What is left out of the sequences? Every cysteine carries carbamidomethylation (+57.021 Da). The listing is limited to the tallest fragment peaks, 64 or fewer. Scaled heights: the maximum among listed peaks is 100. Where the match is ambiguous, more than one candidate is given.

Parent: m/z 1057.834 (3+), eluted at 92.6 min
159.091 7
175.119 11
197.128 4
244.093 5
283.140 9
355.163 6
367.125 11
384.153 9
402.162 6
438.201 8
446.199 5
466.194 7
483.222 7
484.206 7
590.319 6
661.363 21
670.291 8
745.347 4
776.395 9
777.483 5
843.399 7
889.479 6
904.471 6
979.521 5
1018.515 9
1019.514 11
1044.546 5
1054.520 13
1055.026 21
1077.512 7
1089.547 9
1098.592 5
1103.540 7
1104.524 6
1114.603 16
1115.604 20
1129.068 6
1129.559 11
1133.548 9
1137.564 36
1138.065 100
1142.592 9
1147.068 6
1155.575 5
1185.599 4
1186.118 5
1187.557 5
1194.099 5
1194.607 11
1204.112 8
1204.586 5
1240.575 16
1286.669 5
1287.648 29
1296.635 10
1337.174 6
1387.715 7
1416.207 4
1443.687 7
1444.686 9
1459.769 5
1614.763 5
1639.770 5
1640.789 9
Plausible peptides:
#1 QDGTVWIPS(ph)PSRQPVFYDELDAASGSLR (confidence 0.98)
Matched intensity: 36%
Organism: Mus musculus
Order not shown by the fragments: Q1-D2, G3-T4, V5-S9, P10-Q13, P14-V15, F16-Y17, A23-L27
Annotation:
159.091 7 immonium W
175.119 11 y1
197.128 4 unknown
244.093 5 b2
283.140 9 unknown
355.163 6 unknown
367.125 11 unknown
384.153 9 b4-H2O
402.162 6 b4
438.201 8 unknown
446.199 5 unknown
466.194 7 unknown
483.222 7 b5-H2O
484.206 7 b5-NH3
590.319 6 y6
661.363 21 y7
670.291 8 b6-NH3
745.347 4 unknown
776.395 9 y8
777.483 5 unknown
843.399 7 unknown
889.479 6 y9
904.471 6 unknown
979.521 5 unknown
1018.515 9 y10
1019.514 11 y10 iso1
1044.546 5 unknown
1054.520 13 y19²⁺
1055.026 21 y19²⁺ iso1
1077.512 7 unknown
1089.547 9 unknown
1098.592 5 unknown
1103.540 7 unknown
1104.524 6 unknown
1114.603 16 unknown
1115.604 20 unknown
1129.068 6 unknown
1129.559 11 unknown
1133.548 9 y11
1137.564 36 y21-H3PO4²⁺
1138.065 100 unknown
1142.592 9 unknown
1147.068 6 unknown
1155.575 5 unknown
1185.599 4 unknown
1186.118 5 unknown
1187.557 5 unknown
1194.099 5 y22-H3PO4²⁺
1194.607 11 y22-H3PO4²⁺ iso1
1204.112 8 unknown
1204.586 5 unknown
1240.575 16 unknown
1286.669 5 unknown
1287.648 29 unknown
1296.635 10 unknown
1337.174 6 unknown
1387.715 7 unknown
1416.207 4 unknown
1443.687 7 y13
1444.686 9 y13 iso1
1459.769 5 unknown
1614.763 5 unknown
1639.770 5 y15
1640.789 9 unknown

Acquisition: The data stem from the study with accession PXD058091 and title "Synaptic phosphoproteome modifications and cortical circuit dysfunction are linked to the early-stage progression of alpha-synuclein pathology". Taxon: Mus musculus. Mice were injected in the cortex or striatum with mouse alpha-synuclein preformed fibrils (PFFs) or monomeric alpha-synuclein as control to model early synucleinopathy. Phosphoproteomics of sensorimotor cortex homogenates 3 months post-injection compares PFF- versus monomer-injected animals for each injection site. Sample conditions: strain: C57; material: sensorimotor cortex homogenate; treatment: alpha-synuclein preformed fibrils; time: 3 months post-injection; extract: phosphopeptide enrichment (PolyMAC). Enzyme: trypsin. Mass spectrometer Orbitrap Fusion Lumos, fragmentation HCD.